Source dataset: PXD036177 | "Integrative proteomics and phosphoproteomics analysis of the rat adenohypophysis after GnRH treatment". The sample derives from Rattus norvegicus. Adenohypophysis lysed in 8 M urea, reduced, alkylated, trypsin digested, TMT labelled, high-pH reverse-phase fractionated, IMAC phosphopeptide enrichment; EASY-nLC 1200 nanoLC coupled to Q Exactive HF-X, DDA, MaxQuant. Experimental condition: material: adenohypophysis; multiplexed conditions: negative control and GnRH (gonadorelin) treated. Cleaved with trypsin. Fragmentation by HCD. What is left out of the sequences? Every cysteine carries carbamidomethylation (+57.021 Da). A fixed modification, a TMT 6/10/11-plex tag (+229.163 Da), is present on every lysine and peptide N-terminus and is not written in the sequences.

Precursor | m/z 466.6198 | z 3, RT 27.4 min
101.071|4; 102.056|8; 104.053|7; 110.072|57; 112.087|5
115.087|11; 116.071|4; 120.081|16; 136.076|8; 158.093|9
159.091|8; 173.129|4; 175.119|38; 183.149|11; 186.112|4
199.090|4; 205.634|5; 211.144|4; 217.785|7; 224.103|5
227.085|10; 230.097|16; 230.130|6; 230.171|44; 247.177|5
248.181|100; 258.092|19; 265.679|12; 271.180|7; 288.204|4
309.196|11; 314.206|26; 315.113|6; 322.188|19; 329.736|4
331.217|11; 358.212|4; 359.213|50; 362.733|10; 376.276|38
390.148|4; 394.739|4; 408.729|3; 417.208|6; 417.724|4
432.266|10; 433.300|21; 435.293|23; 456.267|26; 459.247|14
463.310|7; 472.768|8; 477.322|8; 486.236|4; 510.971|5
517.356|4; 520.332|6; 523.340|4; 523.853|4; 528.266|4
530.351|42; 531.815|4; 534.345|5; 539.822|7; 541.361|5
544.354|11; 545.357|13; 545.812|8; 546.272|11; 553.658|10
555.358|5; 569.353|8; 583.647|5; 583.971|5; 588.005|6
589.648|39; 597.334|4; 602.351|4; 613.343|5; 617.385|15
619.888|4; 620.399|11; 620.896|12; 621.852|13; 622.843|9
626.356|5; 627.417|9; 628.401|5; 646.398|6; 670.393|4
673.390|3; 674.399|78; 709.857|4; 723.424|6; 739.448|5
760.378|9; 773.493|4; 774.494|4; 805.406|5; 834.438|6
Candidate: TTIEPPPGK (almost certain, 99%)
Mods: only the fixed ones
Molecular formula: C58[13C]8H110N12[15N]2O18
Share of listed intensity explained: 27%
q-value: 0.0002
From protein: Echinoderm microtubule-associated protein-like 4 (Eml4, A0A0G2K2Z0)
Residues: 496-504
Organism: Rattus norvegicus
Order not shown by the fragments: none
Annotation:
  102.06 Imm-E
  230.17 tag ion
  265.68 y3 2+
  314.21 y4 2+
  331.22 b1
  362.73 y5 2+
  376.28 y1
  432.27 b2
  433.30 y2
  517.36 a3
  530.35 y3
  545.36 b3
  646.40 a4
  674.40 b4